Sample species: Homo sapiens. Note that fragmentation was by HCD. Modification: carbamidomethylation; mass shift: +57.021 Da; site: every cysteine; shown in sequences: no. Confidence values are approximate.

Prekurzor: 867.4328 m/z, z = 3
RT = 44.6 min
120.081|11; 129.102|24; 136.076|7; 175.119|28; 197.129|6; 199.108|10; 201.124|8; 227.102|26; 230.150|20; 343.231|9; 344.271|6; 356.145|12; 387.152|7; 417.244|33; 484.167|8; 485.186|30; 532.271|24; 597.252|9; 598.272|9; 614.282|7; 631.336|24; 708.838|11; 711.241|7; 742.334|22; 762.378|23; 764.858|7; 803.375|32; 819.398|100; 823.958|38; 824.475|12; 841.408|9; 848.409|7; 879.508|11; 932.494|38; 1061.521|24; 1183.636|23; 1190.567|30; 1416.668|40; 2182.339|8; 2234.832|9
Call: TKLPSSDNLQVPEEELGMVDLER picked at isotope +1
How sure: very likely, 90%
Modifications: none
Precursor neutral mass: 2599.277 Da (M+1 peak)
Ion assignments: y1 175.119 | y3 417.244 | y4 532.271 | y5 631.336 | y6 762.378 | y7 819.398 | y8 932.494 | y9 1061.521 | y10 1190.567 | y12 1416.668 | y12 2+ 708.838 | b2 230.150 | b3 343.231 | b11 1183.636 | internal VP 197.129 | internal PE-CO 199.108 | internal PE 227.102 | internal PEE 356.145 | internal PSSD 387.152 | internal PEEE 485.186 | internal PEEEL 598.272